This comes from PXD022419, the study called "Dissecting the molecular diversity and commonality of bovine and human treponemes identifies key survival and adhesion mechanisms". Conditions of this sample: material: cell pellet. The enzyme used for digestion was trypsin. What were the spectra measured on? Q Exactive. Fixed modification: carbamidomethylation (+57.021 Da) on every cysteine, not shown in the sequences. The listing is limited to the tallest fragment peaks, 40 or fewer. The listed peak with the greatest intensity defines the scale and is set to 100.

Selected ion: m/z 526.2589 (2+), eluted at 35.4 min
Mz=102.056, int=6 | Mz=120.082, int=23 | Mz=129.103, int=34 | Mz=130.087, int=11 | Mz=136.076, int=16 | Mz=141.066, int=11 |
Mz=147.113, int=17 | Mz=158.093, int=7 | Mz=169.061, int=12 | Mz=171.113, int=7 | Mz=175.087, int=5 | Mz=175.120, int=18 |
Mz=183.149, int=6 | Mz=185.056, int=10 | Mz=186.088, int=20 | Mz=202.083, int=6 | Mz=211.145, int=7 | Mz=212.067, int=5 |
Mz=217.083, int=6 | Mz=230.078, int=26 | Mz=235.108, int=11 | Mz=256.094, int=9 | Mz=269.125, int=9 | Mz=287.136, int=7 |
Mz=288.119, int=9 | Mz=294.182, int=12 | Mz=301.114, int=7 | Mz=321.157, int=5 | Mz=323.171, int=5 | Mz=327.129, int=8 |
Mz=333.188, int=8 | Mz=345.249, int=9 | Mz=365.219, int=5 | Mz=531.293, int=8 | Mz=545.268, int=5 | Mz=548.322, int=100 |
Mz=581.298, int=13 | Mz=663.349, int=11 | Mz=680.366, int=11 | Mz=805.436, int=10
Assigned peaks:
mz,ion
147.113,y_1
294.182,y_2
365.219,y_3
581.298,y_5
680.366,y_6
230.078,b_2
301.114,b_3
129.103,y_1-18
130.087,y_1-17
212.067,b_2-18
202.083,a_2
288.119,internal SEA
102.056,imm. E
120.082,imm. F
Matches:
  DNAAVSEAFK (0.99)
Mods: none | Chemical formula: C45H70N12O17 | Calculated mass: 1050.4982 Da | Share of listed intensity explained: 36% | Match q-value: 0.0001 | Residues the ladder does not order: D1-N2, S6-E7